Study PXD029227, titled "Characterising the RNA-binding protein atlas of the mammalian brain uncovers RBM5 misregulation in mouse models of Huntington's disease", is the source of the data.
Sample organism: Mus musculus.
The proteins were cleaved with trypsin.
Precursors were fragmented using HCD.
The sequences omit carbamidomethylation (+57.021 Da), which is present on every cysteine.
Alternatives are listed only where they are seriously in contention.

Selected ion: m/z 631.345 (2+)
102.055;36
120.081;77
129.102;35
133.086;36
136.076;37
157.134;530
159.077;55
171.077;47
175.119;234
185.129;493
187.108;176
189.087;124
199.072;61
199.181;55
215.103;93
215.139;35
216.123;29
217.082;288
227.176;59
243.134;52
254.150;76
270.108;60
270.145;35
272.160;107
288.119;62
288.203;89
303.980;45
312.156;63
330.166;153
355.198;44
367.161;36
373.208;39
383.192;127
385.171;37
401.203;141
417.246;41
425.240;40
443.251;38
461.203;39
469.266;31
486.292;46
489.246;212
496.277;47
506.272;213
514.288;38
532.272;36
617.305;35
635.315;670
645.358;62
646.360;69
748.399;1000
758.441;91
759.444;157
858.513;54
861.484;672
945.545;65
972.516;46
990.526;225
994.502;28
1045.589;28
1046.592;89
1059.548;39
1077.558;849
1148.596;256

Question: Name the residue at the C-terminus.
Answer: It is arginine (R).

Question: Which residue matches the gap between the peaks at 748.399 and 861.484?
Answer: gap=113.085; residue=leucine or isoleucine (L/I); residue mass=113.084

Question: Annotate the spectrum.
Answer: 175.119 y1 +R, 288.203 y2 +I, 506.272 y3 +W(diox), 635.315 y4 +E, 748.399 y5 +L, 861.484 y6 +L, 990.526 y7 +E, 1077.558 y8 +S, 1148.596 y9 +A, 185.129 b2 +LA, 272.160 b3 +S, 401.203 b4 +E, 514.288 b5 +L, 489.246 y3-NH3, 617.305 y4-H2O, 972.516 y7-H2O, 1059.548 y8-H2O, 254.150 b3-H2O, 383.192 b4-H2O, 496.277 b5-H2O, 157.134 a2, 373.208 a4, 486.292 a5, 159.077 int AS, 189.087 int SE-CO, 199.072 int SE-H2O, 199.181 int LL-CO, 215.139 int EL-CO, 217.082 int SE, 227.176 int LL, 243.134 int EL, 270.108 int ASE-H2O, 288.119 int ASE, 312.156 int SEL-H2O, 330.166 int SEL, 443.251 int SELL, 461.203 int LEW(diox), 102.055 imm. E

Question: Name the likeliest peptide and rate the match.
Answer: LASELLEW(diox)IR
Certainty: 90%
Could also be: none in contention

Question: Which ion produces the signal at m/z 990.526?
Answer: It is y7 at m/z 990.526: the last 7 residues (ELLEWIR), charge 1+.

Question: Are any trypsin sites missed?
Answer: None present.

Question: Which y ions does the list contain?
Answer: y1, y2, y3, y4, y5, y6, y7, y8 and y9.

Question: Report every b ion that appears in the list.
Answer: b2, b3, b4 and b5.